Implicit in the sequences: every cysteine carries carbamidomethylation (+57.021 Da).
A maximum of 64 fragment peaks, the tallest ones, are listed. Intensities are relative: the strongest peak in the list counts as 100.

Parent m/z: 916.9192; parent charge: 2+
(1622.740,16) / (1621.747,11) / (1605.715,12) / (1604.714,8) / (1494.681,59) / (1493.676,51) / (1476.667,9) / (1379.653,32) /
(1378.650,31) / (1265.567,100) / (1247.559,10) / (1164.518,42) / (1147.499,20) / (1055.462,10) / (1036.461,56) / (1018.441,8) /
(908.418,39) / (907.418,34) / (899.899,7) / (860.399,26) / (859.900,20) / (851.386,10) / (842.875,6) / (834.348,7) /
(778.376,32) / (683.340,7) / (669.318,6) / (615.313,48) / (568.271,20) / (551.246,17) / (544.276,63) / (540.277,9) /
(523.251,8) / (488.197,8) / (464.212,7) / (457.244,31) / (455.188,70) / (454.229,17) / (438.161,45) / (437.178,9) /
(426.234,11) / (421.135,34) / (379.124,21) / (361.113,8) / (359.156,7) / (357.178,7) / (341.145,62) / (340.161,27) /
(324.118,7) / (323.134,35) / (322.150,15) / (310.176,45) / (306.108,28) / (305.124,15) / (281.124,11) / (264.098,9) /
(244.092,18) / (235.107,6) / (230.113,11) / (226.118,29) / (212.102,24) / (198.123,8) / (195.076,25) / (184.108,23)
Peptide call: NPQDITQEEYASFYK
Est. probability: 99%
Mods: none
Molecular formula: C82H117N19O29
Calculated monoisotopic mass: 1831.8265 Da
Precursor error: -1.4 ppm
Share of listed intensity explained: 88%
Organism: Chaetomium thermophilum
Neutral mass: 1831.824 Da
Residues whose order the peaks leave open: Y14-K15
Fragment annotation:
  184.108 a2
  195.076 b2-NH3
  198.123 PQ-CO internal
  212.102 b2
  226.118 PQ internal
  230.113 TQ internal
  235.107 YA internal
  244.092 QD internal
  310.176 y2
  322.150 b3-H2O
  323.134 b3-NH3
  340.161 b3
  341.145 PQD internal
  357.178 QDI internal
  359.156 TQE internal
  437.178 b4-H2O
  438.161 b4-NH3
  454.229 PQDI internal
  455.188 b4
  457.244 y3
  488.197 TQEE internal
  540.277 a5
  544.276 y4
  551.246 b5-NH3
  568.271 b5
  615.313 y5
  669.318 b6
  683.340 PQDITQ internal
  778.376 y6
  851.386 y14-NH3^2
  859.900 y14^2
  860.399 y14^2 isotope
  907.418 y7
  908.418 y7 isotope
  1018.441 y8-H2O
  1036.461 y8
  1055.462 b9
  1147.499 y9-NH3
  1164.518 y9
  1247.559 y10-H2O
  1265.567 y10
  1378.650 y11
  1379.653 y11 isotope
  1493.676 y12
  1494.681 y12 isotope
  1604.714 y13-NH3
  1605.715 y13-NH3 isotope
  1621.747 y13
  1622.740 y13 isotope

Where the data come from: The sample is from Thermochaetoides thermophila. The sample: material: purified mitochondrial complex I. Protein cleavage by trypsin. Spectra were acquired by HCD fragmentation; the instrument was Orbitrap Fusion Lumos.